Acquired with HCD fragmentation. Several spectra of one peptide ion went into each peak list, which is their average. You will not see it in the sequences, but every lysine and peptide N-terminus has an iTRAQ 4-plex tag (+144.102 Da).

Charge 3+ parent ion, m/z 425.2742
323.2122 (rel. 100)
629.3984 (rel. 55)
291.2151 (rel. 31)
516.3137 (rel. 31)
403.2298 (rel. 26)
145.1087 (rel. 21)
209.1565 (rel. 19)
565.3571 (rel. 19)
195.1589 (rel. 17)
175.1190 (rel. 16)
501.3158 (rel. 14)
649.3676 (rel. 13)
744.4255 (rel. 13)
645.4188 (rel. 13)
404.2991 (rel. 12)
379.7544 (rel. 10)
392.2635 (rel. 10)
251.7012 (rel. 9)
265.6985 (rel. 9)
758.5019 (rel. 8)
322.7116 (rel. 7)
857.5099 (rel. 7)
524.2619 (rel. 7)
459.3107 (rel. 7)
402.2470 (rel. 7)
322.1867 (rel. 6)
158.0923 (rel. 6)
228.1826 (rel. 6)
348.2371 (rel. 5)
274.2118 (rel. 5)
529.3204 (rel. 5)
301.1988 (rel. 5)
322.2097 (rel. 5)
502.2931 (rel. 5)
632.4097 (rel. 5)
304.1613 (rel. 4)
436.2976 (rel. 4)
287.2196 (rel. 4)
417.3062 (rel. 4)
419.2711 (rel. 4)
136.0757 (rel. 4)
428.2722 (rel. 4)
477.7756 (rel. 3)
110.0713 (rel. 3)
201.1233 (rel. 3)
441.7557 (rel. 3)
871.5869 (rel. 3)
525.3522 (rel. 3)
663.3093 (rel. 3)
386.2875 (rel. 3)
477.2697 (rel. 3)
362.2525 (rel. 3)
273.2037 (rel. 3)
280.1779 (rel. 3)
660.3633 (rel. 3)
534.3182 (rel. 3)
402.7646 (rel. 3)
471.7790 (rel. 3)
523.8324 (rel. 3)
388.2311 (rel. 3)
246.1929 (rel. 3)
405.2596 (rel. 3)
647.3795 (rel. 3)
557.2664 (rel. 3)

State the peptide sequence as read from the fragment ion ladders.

For the precursor at m/z 425.2742 in charge state 3+, the neutral mass is 1272.801 Da.

Beginning at water plus a proton (19.018), read the y ions from the C-terminus:
y1 175.1190: +156.1012 = R
y2 304.1613: +129.0423 = E
y3 403.2298: +99.0685 = V
y4 516.3137: +113.0839 = L/I
y5 629.3984: +113.0847 = L/I
y6 744.4255: +115.0271 = D
y7 857.5099: +113.0844 = L/I
From the final y ion to the whole peptide (MH+): 416.30 = K(+144.10) with the terminal +144.10

Starting from a proton (1.007), the b series reads from the N-terminus:
b1 417.3062: +416.2989 = K(+144.10) with the terminal +144.10
b3 645.4188: +228.1126 = a gap (could be D + L/I, or E + V, or M + P, in either order)
b4 758.5019: +113.0831 = L/I
b5 871.5869: +113.0850 = L/I
Difference between MH+ less water and the last b ion: 384.21 = a gap of unknown composition

Answer: the peptide is KIDLLVER, with calculated mass 1272.801 Da. The mass differences alone cannot distinguish L from I.

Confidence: 99%
Ions assigned:
mz,ion
145.1087,whole tag
158.0923,y1-NH3+
175.1190,y1+
209.1565,b1++
265.6985,b2++
304.1613,y2+
323.2122,b3++
379.7544,b4++
403.2298,y3+
417.3062,b1+
419.2711,p-H2O+++
436.2976,b5++
516.3137,y4+
629.3984,y5+
645.4188,b3+
744.4255,y6+
758.5019,b4+
857.5099,y7+
871.5869,b5+